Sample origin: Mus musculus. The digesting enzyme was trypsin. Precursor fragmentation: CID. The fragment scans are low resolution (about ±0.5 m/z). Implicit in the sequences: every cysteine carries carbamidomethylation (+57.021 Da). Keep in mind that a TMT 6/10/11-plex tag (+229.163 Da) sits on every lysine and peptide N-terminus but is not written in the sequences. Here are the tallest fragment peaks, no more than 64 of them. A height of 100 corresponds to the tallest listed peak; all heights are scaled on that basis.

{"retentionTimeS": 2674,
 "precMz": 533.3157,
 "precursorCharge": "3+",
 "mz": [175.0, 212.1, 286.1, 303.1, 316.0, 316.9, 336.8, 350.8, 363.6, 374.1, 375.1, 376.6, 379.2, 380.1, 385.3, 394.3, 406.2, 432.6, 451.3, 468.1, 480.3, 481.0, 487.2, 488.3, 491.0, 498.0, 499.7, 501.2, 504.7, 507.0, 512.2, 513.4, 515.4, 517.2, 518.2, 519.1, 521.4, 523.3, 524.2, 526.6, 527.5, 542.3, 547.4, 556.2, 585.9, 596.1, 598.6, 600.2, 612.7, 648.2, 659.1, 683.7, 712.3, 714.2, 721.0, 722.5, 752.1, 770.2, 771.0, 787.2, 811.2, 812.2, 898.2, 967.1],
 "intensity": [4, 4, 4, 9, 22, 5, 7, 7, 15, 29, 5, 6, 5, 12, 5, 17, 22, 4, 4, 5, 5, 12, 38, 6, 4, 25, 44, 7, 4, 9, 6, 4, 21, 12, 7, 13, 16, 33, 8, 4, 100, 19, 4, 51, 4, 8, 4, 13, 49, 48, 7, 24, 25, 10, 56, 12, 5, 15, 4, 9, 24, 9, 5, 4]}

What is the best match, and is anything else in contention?
RVQSSPNLLAAGR
Chance of being right: 0.99
Other possibilities: n/a

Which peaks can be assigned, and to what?
175.0	y1+
303.1	y3+
374.1	y4+
487.2	y5+
600.2	y6+
714.2	y7+
811.2	y8+
406.2	y8++
350.8	b4++
787.2	b5+
394.3	b5++
499.7	b7++
556.2	b8++
612.7	b9++
648.2	b10++
683.7	b11++
712.3	b12++
286.1	y3-NH3+
527.5	precursor-H2O+++
375.1	y4+ isotope
488.3	y5+ isotope
812.2	y8+ isotope

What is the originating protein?
Sorbin and SH3 domain-containing protein 2 (Sorbs2, Q3UTJ2), residues 24 to 36.

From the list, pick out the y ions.
y1, y3, y4, y5, y6, y7 and y8.